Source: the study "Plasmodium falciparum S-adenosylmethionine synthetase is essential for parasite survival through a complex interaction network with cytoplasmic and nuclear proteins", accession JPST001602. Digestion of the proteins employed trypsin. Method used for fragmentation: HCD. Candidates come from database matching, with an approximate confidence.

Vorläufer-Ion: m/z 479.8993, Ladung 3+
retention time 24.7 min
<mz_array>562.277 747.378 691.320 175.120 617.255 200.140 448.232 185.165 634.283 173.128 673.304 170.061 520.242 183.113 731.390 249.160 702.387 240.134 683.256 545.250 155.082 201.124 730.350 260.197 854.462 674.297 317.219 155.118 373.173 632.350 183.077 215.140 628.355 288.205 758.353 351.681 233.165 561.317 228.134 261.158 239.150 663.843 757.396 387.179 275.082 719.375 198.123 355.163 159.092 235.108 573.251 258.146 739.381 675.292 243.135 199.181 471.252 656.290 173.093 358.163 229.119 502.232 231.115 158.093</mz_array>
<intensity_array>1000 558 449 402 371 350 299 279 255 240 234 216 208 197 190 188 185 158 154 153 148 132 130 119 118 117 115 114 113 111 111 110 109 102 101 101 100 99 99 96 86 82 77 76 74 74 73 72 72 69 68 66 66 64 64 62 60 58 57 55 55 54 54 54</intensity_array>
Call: KEDFNLENC(+57.02)IR (prob. 0.99)
PTMs: carbamidomethylation on C9
Chemical formula: C60H96N18O21S
Monoisotopic mass: 1436.6718 Da
Precursor mass error: +3.0 ppm
Intensity explained: 50%
Cleavages seen: 9 of 10
Order not fixed by the main ion series: K1-E2
Fragment ions: 158.093 [y1-NH3]; 175.120 [y1]; 200.140 [internal NL-CO]; 215.140 [internal LE-CO]; 228.134 [internal NL]; 240.134 [b2-H2O]; 243.135 [internal LE]; 258.146 [b2]; 275.082 [internal NC(+57.02)]; 288.205 [y2]; 355.163 [b3-H2O]; 373.173 [b3]; 448.232 [y3]; 502.232 [b4-H2O]; 520.242 [b4]; 545.250 [y4-NH3]; 562.277 [y4]; 617.255 [b5-NH3]; 634.283 [b5]; 673.304 [y5-H2O]; 674.297 [y5-NH3]; 691.320 [y5]; 730.350 [b6-NH3]